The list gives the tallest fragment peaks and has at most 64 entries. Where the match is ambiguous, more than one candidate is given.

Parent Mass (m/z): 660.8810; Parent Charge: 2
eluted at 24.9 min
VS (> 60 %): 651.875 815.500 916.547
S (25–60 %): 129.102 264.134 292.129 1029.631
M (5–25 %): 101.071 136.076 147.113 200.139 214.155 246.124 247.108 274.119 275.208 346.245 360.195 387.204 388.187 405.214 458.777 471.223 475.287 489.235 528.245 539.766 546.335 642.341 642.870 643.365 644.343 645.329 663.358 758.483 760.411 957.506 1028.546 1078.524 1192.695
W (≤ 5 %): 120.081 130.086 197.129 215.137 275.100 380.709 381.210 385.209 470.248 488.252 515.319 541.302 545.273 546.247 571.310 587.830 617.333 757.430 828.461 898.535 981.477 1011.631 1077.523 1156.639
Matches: {"QYLTGVLAEAKK": "99%"}
Calculated mass: 1319.7449 Da
Precursor mass error: +1.9 ppm
Intensity explained: 77%
Bond coverage: 9 of 11
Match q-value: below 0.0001
Protein match: Protein translocase subunit SecA (secA, F0RFD6)
Species: Cellulophaga lytica
Interpreted peaks: a1+ (101.07), y1-H2O+ (129.10), y1-NH3+ (130.09), Imm-Y (136.08), y1+ (147.11), int. AK (200.14), a2+ (264.13), b2-H2O+ (274.12), b2-NH3+ (275.10), y2+ (275.21), b2+ (292.13), y3+ (346.25), int. LAEA (385.21), b3-H2O+ (387.20), b3-NH3+ (388.19), b3+ (405.21), y9++ (458.78), y4+ (475.29), b4-H2O+ (488.25), b4-NH3+ (489.24), y10++ (515.32), b5-H2O+ (545.27), b11++ (587.83), b6-H2O+ (644.34), b6-NH3+ (645.33), p-H2O++ (651.88), b7-H2O+ (757.43), y7+ (758.48), y8+ (815.50), b8-H2O+ (828.46), y9-H2O+ (898.54), y9+ (916.55), b9-H2O+ (957.51), b10-H2O+ (1028.55), y10+ (1029.63), b11-H2O+ (1156.64), y11+ (1192.70)

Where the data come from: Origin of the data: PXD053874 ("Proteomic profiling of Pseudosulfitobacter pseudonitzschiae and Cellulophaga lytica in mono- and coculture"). Organisms in this study: Cellulophaga lytica and Pseudosulfitobacter pseudonitzschiae. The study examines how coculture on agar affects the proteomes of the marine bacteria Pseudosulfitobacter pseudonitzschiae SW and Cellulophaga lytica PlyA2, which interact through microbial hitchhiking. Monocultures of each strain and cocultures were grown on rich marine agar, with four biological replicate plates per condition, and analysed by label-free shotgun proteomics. Recorded for this sample: material: cells from agar colonies; medium: RMAR agar (1.2% agar). Enzyme used for proteolysis: trypsin. Instrument = Orbitrap Exploris 480; fragmentation = HCD.